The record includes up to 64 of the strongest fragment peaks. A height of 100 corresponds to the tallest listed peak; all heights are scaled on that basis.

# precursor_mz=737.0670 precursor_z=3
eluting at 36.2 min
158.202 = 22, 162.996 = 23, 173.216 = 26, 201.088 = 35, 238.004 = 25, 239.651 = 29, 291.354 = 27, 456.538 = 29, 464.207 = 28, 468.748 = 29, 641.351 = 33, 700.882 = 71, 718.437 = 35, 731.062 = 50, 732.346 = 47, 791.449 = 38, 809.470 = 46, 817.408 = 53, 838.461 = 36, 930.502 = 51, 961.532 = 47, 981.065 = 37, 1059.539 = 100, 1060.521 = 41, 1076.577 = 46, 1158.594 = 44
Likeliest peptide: SSLHALTVPGAVDGWLALHHK
Estimated confidence: 60%
Precursor neutral mass: 2208.179 Da
Peak assignments:
718.44 → y6
961.53 → y8
1076.58 → y9
700.88 → y13^2
641.35 → y18^3
1059.54 → y9-NH3
1158.59 → y10-NH3
791.45 → b8-H2O
731.06 → p-H2O^3

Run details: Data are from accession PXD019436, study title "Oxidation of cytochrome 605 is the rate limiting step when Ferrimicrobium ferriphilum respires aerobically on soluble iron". Species: Ferrimicrobium acidiphilum DSM 19497. Sample conditions: strain: DSM 19497; material: cells. Digestion protease: trypsin. Mass spectrometer Orbitrap Fusion, fragmentation HCD.